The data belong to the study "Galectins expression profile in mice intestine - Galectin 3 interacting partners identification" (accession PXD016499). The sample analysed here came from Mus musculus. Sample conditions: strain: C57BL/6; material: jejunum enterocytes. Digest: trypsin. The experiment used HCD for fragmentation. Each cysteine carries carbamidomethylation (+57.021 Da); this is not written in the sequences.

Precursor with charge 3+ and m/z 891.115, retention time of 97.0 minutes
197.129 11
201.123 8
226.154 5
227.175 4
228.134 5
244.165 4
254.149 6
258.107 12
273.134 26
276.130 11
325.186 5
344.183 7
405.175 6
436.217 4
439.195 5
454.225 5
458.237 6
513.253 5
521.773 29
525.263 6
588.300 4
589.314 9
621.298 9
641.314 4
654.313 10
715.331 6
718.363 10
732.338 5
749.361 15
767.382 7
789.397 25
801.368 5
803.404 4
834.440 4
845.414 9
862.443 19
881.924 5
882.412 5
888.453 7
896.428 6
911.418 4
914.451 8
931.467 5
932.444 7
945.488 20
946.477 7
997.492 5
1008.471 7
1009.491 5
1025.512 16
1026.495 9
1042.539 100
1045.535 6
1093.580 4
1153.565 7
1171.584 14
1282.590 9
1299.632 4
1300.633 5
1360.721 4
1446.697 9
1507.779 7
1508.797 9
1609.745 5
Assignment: SIPVFNYQLYFQEPGVAEAELEK (secure, 99%)
Modified residues: none; Elemental formula: C125H183N27O38; Backbone bonds with an ion: 11 of 22; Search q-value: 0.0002; Protein match: Bifunctional epoxide hydrolase 2 (Ephx2, P34914); Species: Mus musculus
Explained peaks:
* 197.129 = internal-PV
* 201.123 = b2
* 228.134 = internal-GVA
* 254.149 = internal-PGV
* 258.107 = internal-QE
* 325.186 = internal-PGVA
* 405.175 = internal-FQE
* 436.217 = y8-NH3^2+
* 439.195 = internal-YFQ
* 454.225 = internal-PGVAE
* 458.237 = internal-PVFN
* 513.253 = y10-NH3^2+
* 521.773 = y10^2+
* 525.263 = internal-PGVAEA
* 589.314 = y5
* 621.298 = internal-PVFNY
* 641.314 = y12-H2O^2+
* 718.363 = y6
* 749.361 = internal-PVFNYQ
* 789.397 = y7
* 803.404 = b7-H2O
* 888.453 = y8
* 931.467 = b8-H2O
* 932.444 = b8-NH3
* 945.488 = y9
* 1025.512 = y10-NH3
* 1042.539 = y10
* 1045.535 = b9-NH3
* 1153.565 = y11-H2O
* 1171.584 = y11
* 1299.632 = y12
* 1300.633 = y12 isotope
* 1446.697 = y13
* 1609.745 = y14